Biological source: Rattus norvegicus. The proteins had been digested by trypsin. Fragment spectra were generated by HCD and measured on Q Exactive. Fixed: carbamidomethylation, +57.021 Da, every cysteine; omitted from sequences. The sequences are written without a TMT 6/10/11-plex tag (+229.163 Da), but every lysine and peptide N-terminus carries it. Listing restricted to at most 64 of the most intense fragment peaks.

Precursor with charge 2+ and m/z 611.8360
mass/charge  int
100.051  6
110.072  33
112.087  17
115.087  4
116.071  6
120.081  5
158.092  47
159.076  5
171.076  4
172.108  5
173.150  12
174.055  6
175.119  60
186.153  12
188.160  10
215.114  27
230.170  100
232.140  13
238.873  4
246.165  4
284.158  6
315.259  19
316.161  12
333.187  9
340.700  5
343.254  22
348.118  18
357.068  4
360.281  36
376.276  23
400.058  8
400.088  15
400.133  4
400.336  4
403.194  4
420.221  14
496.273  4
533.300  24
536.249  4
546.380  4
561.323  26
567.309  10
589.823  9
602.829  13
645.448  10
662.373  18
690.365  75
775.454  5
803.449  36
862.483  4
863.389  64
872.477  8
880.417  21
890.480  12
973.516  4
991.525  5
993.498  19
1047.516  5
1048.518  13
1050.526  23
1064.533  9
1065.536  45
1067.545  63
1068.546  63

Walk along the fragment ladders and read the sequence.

Precursor record: m/z 611.8360 | charge 2+ | neutral mass 1221.657 Da.

Stepping through the y ions from the C-terminus, beginning from water plus a proton (19.018):
y1 175.119: +156.101 = R
y2 232.140: +57.021 = G
y3 333.187: +101.047 = T
y4 420.221: +87.034 = S
y5 533.300: +113.079 = L/I
y(n) 880.417: +347.117 = a gap of unknown composition
Last y ion to whole peptide (MH+): 342.25 = L/I with the terminal +229.16

b ions read from the N-terminal end; the starting point is a proton (1.007):
b1 343.254: +342.247 = L/I with the terminal +229.16
b(n) 561.323: +218.069 = a gap that may be A + M(+15.99), or M + S (this step gives no order)
b(n) 690.365: +129.042 = E
b(n) 803.449: +113.084 = L/I
b(n) 890.480: +87.031 = S
b(n) 991.525: +101.045 = T
(MH+ - H2O) less the final b ion: 213.13 = a gap that may be G + R, or N + V (this step gives no order)

Sequence with mass gaps: L(218.069 Da)ELSTGR. Read L as L or I.

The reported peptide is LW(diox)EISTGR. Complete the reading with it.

W(diox) accounts for the 218.069 gap (calc. 218.069).
The peptide's calculated mass is 1221.656 Da.

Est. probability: 0.90
Marked peaks:
175.12	y1
232.14	y2
333.19	y3
420.22	y4
533.30	y5
880.42	y7
343.25	b1
561.32	b2
690.37	b3
803.45	b4
890.48	b5
991.53	b6
158.09	y1-NH3
215.11	y2-NH3
316.16	y3-NH3
403.19	y4-NH3
863.39	y7-NH3
872.48	b5-H2O
973.52	b6-H2O
315.26	a1
662.37	a3
775.45	a4
862.48	a5
602.83	precursor-H2O 2+
159.08	internal TG
348.12	internal W(diox)E
112.09	imm(R-NH3)
230.17	cleaved tag